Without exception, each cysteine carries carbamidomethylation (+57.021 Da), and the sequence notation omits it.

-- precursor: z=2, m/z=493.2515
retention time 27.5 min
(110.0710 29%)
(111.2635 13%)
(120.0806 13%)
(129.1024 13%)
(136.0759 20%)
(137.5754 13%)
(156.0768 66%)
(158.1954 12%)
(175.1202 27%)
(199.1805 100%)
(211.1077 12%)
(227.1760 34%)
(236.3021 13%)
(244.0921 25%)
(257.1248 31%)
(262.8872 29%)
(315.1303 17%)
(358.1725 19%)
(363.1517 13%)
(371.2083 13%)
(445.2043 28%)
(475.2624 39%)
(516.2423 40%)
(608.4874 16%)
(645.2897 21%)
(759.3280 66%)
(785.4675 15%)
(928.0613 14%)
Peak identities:
110.0710  immonium H
156.0768  y_1
199.1805  a_2
227.1760  b_2
244.0921  int NE
257.1248  y_2
315.1303  int NEA
358.1725  y_3
445.2043  y_4
516.2423  y_5
645.2897  y_6
759.3280  y_7
Call: LLNEASTTH
Chance of being right: 0.99
Modified residues: none | Error: +0.8 ppm | Bond coverage: 7 of 8 | Observed mass: 984.488 Da

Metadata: The sample originates from Homo sapiens. Protease for the digest: trypsin. Precursors were fragmented using HCD; instrument: Orbitrap Exploris 480.